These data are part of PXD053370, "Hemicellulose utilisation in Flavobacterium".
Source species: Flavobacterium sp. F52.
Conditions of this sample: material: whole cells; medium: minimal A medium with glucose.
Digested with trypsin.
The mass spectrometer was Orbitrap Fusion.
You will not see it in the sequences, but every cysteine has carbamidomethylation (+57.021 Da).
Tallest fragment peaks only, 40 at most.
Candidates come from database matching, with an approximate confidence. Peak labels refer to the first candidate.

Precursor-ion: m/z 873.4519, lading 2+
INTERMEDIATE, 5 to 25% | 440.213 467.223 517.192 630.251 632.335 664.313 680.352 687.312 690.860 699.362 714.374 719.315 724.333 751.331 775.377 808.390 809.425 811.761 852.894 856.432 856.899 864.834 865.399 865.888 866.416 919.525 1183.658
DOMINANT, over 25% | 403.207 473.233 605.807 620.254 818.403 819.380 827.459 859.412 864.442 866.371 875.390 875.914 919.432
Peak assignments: 403.21 is y4; 473.23 is b4; 620.25 is y6; 714.37 is b6; 719.32 is y7; 818.40 is y8; 827.46 is b7; 864.44 is p-18^2; 919.43 is y9; 1183.66 is b11
Leading candidate: TKNEQLITVVGCGGNR
Estimated probability: 99%
Mods: only the fixed ones | Precursor mass error: +0.1 ppm | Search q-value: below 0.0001 | Source protein: UDP-N-acetylmuramoyl-L-alanyl-D-glutamate--2,6-diaminopimelate ligase (murE, A0ABY0M3T4)